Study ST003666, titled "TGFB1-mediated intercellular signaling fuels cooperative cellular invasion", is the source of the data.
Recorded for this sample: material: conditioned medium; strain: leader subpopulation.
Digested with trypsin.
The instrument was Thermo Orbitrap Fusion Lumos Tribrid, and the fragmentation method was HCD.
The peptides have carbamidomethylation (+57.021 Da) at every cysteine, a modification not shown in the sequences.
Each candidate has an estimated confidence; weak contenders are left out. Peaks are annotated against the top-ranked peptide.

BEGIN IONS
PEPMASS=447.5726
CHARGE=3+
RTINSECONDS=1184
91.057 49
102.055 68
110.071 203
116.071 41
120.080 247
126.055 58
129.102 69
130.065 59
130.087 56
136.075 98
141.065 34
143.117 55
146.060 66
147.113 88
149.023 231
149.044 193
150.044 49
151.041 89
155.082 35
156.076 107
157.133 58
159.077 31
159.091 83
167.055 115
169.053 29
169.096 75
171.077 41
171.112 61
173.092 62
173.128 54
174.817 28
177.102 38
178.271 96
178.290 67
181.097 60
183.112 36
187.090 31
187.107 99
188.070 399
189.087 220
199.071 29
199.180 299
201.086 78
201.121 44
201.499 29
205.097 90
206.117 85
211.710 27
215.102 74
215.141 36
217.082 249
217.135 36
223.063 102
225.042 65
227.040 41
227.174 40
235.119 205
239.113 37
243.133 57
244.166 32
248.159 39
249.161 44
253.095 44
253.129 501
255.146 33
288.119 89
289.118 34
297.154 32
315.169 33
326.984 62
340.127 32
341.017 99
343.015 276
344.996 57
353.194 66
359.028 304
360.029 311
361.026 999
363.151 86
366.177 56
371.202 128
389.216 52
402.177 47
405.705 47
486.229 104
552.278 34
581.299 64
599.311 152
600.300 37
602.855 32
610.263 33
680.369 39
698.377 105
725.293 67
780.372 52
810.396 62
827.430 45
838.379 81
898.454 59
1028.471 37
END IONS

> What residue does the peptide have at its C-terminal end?
The residue is lysine (K).

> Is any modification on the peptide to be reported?
No, none to report.

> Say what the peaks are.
[(199.180, "a2"), (110.071, "Imm-H"), (599.311, "y5"), (371.202, "y3"), (698.377, "y6"), (486.229, "y4"), (147.113, "y1"), (129.102, "y1-H2O"), (102.055, "Imm-E"), (353.194, "y3-H2O"), (581.299, "y5-H2O"), (810.396, "y7-NH3"), (898.454, "y8"), (130.087, "y1-NH3"), (405.705, "y7-NH3++"), (827.430, "y7"), (227.174, "b2"), (680.369, "y6-H2O"), (177.102, "y3-H2O++")]

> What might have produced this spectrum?
LLSEAEVLDHSK
Match confidence: very high, 99%
Other contenders: none found

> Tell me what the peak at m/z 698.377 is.
m/z 698.377 represents y6, namely the last 6 residues (VLDHSK), charge 1+.